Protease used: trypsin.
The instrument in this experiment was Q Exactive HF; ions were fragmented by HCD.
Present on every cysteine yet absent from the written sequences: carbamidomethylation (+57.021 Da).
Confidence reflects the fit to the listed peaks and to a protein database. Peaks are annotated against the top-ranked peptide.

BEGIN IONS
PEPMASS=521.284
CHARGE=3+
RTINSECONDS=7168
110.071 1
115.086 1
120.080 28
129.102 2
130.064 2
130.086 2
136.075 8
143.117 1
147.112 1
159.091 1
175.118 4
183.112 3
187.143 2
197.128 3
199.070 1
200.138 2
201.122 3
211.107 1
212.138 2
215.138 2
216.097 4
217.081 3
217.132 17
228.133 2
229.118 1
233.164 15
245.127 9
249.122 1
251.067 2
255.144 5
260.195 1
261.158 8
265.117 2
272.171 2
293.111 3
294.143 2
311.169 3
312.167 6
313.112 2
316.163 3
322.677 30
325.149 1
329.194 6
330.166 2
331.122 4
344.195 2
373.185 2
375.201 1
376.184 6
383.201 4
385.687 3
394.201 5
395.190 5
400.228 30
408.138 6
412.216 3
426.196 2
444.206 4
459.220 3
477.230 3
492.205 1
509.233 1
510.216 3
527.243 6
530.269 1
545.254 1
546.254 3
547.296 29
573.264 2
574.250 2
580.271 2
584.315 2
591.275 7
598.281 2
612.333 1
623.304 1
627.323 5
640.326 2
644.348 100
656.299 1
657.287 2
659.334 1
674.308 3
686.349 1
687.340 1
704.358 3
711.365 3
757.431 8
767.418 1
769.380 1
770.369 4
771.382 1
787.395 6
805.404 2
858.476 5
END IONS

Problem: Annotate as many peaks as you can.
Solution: y1+ +R (175.118) | y2+ +P (272.171) | y3+ +G (329.194) | y4+ +A (400.228) | y5+ +F (547.296) | y6+ +P (644.348) | y6++ (322.677) | y7+ +I (757.431) | y8+ +T (858.476) | b2+ +FL (261.158) | b3+ +D (376.184) | b4+ +T (477.230) | b5+ +N (591.275) | b6+ +L (704.358) | b7+ +T (805.404) | y2-NH3+ (255.144) | y3-NH3+ (312.167) | y4-NH3+ (383.201) | y5-NH3+ (530.269) | y6-NH3+ (627.323) | b4-H2O+ (459.220) | b5-H2O+ (573.264) | b5-NH3+ (574.250) | b6-H2O+ (686.349) | b7-H2O+ (787.395) | a2+ (233.164) | internal-LT-CO (187.143) | internal-LT-H2O (197.128) | internal-DT-H2O (199.070) | internal-NL-CO (200.138) | internal-LD-CO (201.122) | internal-LT (215.138) | internal-TN (216.097) | internal-DT (217.081) | internal-PF-CO (217.132) | internal-NL (228.133) | internal-LD (229.118) | internal-PF (245.127) | internal-DTN-H2O (313.112) | internal-PFA (316.163) | internal-LDT (330.166) | internal-DTN (331.122) | internal-PFAG (373.185) | internal-LDTN (444.206) | immonium F (120.080)

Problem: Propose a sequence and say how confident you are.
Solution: FLDTNLTIPFAGPR - 0.99

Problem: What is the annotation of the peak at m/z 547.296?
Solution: m/z 547.296, ion y5+, the last 5 residues (FAGPR), charge 1+.

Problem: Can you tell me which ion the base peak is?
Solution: m/z 644.348 is labelled y6+, which refers to the last 6 residues (PFAGPR), charge 1+.

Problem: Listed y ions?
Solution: y1, y2, y3, y4, y5, y6, y7 and y8.